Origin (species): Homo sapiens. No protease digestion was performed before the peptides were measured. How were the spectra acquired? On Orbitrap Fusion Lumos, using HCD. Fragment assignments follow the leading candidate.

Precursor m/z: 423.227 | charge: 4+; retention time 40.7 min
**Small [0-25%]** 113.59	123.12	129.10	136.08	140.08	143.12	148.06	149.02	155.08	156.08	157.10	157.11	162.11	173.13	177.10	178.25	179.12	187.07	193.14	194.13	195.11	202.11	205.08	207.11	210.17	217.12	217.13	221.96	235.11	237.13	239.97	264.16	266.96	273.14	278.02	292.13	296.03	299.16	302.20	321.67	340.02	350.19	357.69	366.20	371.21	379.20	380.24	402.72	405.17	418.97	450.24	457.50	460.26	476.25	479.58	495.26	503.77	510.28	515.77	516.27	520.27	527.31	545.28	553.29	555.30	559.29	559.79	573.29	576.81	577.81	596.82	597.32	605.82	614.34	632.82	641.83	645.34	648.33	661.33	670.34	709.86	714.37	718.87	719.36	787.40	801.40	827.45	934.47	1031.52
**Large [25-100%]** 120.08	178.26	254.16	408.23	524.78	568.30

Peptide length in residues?
A total of 15 residues.

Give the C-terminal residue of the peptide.
E (glutamate).

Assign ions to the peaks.
148.06 (y1) | 205.08 (y2) | 648.33 (y6) | 402.72 (y7(2+)) | 476.25 (y8(2+)) | 524.78 (y9(2+)) | 350.19 (y9(3+)) | 568.30 (y10(2+)) | 379.20 (y10(3+)) | 641.83 (y11(2+)) | 670.34 (y12(2+)) | 718.87 (y13(2+)) | 479.58 (y13(3+)) | 254.16 (b2) | 408.23 (b4) | 555.30 (b5) | 321.67 (b6(2+)) | 187.07 (y2-H2O) | 787.40 (y7-NH3) | 934.47 (y8-NH3) | 1031.52 (y9-NH3) | 515.77 (y9-H2O(2+)) | 516.27 (y9-NH3(2+)) | 559.29 (y10-H2O(2+)) | 559.79 (y10-NH3(2+)) | 632.82 (y11-H2O(2+)) | 661.33 (y12-H2O(2+)) | 709.86 (y13-H2O(2+)) | 237.13 (b2-NH3) | 380.24 (a4) | 527.31 (a5) | 418.97 (p-NH3(4+)) | 155.08 (int(PG)) | 195.11 (int(PP)) | 207.11 (int(FS-CO)) | 235.11 (int(FS)) | 292.13 (int(GFS)) | 120.08 (F immonium) | 719.36 (y13(2+) iso1)

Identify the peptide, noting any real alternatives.
1) RPPGFSPFRSSRIGE	99%

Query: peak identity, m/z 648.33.
The signal at m/z 648.33 corresponds to y6, namely the last 6 residues (SSRIGE), charge 1+.

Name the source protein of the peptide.
Kininogen-1 (KNG1, P01042), residues 381 to 395.